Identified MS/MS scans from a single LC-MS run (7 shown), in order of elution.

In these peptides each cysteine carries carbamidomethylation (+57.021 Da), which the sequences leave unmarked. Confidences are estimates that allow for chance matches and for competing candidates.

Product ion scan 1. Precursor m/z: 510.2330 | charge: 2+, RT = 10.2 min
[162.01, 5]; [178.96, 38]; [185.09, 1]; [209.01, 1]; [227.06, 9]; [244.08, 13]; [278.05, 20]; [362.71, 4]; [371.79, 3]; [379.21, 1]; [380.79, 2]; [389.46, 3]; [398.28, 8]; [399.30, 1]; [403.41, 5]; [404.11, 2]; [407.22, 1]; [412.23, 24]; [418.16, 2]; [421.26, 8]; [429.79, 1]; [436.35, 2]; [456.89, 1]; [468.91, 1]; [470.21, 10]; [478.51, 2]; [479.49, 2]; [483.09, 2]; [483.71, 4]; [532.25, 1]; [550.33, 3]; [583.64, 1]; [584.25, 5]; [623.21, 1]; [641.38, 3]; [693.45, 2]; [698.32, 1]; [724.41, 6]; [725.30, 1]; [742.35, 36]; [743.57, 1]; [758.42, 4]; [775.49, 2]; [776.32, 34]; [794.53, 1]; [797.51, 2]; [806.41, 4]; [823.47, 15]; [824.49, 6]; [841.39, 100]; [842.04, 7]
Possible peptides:
1. SRPENGTVC (confident)
Formula: C39H66N14O16S; Mass error: +1.2 ppm
Labelled peaks: 178.96 is y1+; 278.05 is y2+; 550.33 is y5+; 776.32 is y7+; 244.08 is b2+; 470.21 is b4+; 584.25 is b5+; 641.38 is b6+; 742.35 is b7+; 841.39 is b8+; 421.26 is b8++; 162.01 is y1-NH3+; 758.42 is y7-H2O+; 227.06 is b2-NH3+; 724.41 is b7-H2O+; 823.47 is b8-H2O+; 412.23 is b8-H2O++

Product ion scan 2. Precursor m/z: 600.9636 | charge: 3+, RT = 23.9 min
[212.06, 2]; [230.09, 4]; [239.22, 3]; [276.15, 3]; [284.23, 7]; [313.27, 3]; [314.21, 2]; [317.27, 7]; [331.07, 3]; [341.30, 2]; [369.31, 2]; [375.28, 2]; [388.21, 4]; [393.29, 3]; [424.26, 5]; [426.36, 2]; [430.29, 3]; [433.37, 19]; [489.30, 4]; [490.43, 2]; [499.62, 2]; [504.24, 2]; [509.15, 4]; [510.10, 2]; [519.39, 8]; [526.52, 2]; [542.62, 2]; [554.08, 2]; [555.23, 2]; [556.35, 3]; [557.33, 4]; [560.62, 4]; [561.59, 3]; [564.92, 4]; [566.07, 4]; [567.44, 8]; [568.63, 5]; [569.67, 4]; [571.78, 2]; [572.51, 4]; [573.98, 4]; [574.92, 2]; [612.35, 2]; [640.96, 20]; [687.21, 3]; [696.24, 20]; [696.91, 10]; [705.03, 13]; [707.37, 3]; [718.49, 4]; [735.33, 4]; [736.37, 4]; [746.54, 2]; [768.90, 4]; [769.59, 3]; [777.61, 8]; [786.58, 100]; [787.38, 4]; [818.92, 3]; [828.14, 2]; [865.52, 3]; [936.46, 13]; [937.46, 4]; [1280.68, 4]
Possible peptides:
1. TKYQGGEGDFKTTGPSK (confident)
Formula: C78H121N21O28; Mass error: -0.0 ppm
Labelled peaks: 388.21 is y4+; 489.30 is y5+; 718.49 is y7+; 865.52 is y8+; 433.37 is y8++; 519.39 is y10++; 1280.68 is y13+; 640.96 is y13++; 705.03 is y14++; 786.58 is y15++; 567.44 is y16+++; 230.09 is b2+; 393.29 is b3+; 936.46 is b9+; 707.37 is b13++; 828.14 is b16++; 313.27 is y3-H2O+; 777.61 is y15-H2O++; 504.24 is b4-NH3+; 696.24 is y14-H2O++ or y14-NH3++; 937.46 is b9+ iso1

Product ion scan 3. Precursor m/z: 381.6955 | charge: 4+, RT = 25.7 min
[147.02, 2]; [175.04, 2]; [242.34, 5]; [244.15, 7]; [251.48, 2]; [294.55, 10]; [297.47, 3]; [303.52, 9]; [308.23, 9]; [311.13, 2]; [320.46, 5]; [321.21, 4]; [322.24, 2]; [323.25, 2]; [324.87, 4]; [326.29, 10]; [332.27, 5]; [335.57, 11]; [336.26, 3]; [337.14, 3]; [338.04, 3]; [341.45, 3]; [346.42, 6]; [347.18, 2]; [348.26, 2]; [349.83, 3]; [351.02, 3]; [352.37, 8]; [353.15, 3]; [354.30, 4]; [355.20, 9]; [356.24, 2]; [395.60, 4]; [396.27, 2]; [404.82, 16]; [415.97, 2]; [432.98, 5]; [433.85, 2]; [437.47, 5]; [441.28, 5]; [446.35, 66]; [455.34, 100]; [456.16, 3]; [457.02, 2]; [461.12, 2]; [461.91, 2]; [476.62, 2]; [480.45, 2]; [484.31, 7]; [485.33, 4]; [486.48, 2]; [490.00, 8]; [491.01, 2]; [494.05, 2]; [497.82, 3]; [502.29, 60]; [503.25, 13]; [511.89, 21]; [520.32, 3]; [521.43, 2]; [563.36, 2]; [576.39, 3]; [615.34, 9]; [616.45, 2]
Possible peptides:
1. KKDEGSYTLEEPK (confident)
Formula: C66H106N16O25; Mass error: +0.9 ppm
Labelled peaks: 147.02 is y1+; 244.15 is y2+; 502.29 is y4+; 615.34 is y5+; 308.23 is y5++; 404.82 is b7++; 455.34 is b8++; 511.89 is b9++; 446.35 is b8-H2O++; 355.20 is b3-NH3+ or y3-H2O+; 503.25 is y4+ iso1; 616.45 is y5+ iso1

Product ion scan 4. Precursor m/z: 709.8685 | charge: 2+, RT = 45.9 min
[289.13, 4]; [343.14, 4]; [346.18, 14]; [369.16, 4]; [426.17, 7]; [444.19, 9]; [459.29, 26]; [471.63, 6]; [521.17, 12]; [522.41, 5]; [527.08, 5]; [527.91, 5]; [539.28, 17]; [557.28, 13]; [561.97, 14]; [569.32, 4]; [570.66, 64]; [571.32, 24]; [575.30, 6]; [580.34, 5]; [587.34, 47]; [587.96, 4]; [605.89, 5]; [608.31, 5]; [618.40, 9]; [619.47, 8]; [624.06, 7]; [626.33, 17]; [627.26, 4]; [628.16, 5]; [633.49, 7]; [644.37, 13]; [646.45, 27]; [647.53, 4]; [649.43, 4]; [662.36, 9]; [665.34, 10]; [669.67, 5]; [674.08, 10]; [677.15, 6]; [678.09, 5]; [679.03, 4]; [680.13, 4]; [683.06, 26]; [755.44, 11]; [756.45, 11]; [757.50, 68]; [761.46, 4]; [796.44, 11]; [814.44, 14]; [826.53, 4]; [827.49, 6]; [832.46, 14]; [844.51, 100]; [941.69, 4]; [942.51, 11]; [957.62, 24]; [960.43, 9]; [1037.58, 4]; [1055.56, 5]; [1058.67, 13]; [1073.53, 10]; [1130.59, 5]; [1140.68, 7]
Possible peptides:
1. DGSTTLSGIQLGNR (confident)
Formula: C57H99N19O23; Mass error: +4.5 ppm; Source protein: Early estrogen-induced gene 1 protein (Eeig1, Q78T81); Organism: Mus musculus
Labelled peaks: 289.13 is y2+; 346.18 is y3+; 459.29 is y4+; 587.34 is y5+; 757.50 is y7+; 844.51 is y8+; 957.62 is y9+; 1058.67 is y10+; 580.34 is y11++; 624.06 is y12++; 575.30 is b6+; 662.36 is b7+; 832.46 is b9+; 960.43 is b10+; 1073.53 is b11+; 1130.59 is b12+; 569.32 is y5-H2O+; 826.53 is y8-H2O+; 827.49 is y8-NH3+; 571.32 is y11-H2O++; 343.14 is b4-H2O+; 444.19 is b5-H2O+; 557.28 is b6-H2O+; 644.37 is b7-H2O+; 814.44 is b9-H2O+; 942.51 is b10-H2O+; 1055.56 is b11-H2O+

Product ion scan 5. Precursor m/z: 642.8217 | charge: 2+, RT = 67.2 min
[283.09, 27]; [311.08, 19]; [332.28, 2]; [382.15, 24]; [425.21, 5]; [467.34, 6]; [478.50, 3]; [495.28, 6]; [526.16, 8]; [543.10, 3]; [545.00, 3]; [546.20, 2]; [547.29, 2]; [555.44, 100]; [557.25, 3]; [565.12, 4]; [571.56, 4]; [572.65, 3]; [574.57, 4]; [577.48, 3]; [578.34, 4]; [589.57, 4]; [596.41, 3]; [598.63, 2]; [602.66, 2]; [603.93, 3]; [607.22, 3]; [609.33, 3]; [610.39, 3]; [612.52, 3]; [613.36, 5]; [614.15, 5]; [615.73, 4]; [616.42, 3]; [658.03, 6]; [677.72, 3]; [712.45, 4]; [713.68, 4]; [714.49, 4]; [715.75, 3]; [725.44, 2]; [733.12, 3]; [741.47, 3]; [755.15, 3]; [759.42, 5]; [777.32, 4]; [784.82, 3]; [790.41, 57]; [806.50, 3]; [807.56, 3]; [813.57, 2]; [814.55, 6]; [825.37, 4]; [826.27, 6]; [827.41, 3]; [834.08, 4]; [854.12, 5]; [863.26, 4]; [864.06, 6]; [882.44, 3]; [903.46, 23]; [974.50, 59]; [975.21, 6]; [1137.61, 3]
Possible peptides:
1. FYALYTTFMK (confident)
Formula: C64H89N11O15S; Mass error: +2.2 ppm; Source protein: LETM1 domain-containing protein 1 (Letmd1, Q924L1); Organism: Mus musculus
Labelled peaks: 425.21 is y3+; 526.16 is y4+; 790.41 is y6+; 903.46 is y7+; 974.50 is y8+; 1137.61 is y9+; 311.08 is b2+; 382.15 is b3+; 495.28 is b4+; 759.42 is b6+; 609.33 is y5-H2O+; 283.09 is a2+; 467.34 is a4+

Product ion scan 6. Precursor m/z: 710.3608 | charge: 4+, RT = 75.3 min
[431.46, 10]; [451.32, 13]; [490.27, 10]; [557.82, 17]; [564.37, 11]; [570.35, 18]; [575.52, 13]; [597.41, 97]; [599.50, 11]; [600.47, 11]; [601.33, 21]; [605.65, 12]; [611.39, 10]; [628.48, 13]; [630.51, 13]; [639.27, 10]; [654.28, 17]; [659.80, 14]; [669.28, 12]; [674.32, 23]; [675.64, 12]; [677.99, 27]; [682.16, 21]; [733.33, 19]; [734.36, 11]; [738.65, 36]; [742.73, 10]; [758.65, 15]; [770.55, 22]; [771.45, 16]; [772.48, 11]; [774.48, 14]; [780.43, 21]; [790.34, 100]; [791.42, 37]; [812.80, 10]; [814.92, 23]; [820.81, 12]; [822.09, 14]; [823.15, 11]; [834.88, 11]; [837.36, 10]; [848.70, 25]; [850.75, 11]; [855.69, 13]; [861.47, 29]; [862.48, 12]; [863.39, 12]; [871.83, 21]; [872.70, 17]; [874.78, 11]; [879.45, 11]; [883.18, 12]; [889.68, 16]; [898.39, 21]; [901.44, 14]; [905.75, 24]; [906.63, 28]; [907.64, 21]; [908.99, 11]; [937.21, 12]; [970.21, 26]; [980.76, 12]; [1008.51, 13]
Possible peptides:
1. QTIQVSLMQNGYPVISAFAGDQDVTR (fairly confident)
Formula: C123H196N34O41S; Mass error: +4.3 ppm
Labelled peaks: 490.27 is y4+; 733.33 is y6+; 790.34 is y7+; 861.47 is y8+; 1008.51 is y9+; 738.65 is y14++; 848.70 is y16++; 905.75 is y17++; 570.35 is b5+; 770.55 is b7+; 901.44 is b8+; 780.43 is b14++; 734.36 is y6+ iso1; 791.42 is y7+ iso1; 862.48 is y8+ iso1

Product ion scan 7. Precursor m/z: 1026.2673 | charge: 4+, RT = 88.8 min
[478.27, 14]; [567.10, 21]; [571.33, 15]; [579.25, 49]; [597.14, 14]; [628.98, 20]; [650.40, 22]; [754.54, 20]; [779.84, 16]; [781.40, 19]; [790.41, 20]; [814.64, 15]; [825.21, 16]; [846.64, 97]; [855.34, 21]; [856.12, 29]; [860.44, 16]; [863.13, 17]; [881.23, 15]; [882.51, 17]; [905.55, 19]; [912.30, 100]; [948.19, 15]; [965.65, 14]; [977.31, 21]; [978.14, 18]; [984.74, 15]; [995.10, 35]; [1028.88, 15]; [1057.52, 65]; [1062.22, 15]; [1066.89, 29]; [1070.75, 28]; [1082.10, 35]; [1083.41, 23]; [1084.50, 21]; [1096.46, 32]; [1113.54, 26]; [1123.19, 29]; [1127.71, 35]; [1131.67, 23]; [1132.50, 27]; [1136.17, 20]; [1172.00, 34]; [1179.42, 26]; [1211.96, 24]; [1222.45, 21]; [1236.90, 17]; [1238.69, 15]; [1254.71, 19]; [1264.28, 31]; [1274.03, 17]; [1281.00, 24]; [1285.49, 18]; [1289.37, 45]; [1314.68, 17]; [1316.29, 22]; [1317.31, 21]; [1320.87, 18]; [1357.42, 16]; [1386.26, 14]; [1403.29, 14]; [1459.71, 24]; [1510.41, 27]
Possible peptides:
1. LVGEGPSVLLSAETTATTLLADMATTIMETTTTMATTTTR (fairly confident)
Formula: C172H297N43O65S3; Mass error: -0.4 ppm
Labelled peaks: 478.27 is y4+; 579.25 is y5+; 650.40 is y6+; 781.40 is y7+; 882.51 is y8+; 1314.68 is y12+; 779.84 is y14++; 1131.67 is y21++; 1238.69 is y23++; 1289.37 is y24++; 965.65 is b10+; 1070.75 is b22++; 1136.17 is b23++; 1172.00 is b24++; 1222.45 is b25++; 1459.71 is b29++

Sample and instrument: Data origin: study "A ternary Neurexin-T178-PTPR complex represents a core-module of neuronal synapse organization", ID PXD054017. Species in the dataset: Mus musculus and Rattus norvegicus. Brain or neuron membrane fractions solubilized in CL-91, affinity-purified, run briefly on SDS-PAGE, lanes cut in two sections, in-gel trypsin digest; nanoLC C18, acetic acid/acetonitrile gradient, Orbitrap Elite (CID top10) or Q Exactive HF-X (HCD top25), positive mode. The sample: material: brain membrane fraction; treatment: affinity purification with anti-NRX1-3; method: Orbitrap Elite, CID top10. Proteolytic enzyme: trypsin. Method used for fragmentation: CID. Low-resolution MS/MS; allow 0.5 m/z on fragment masses.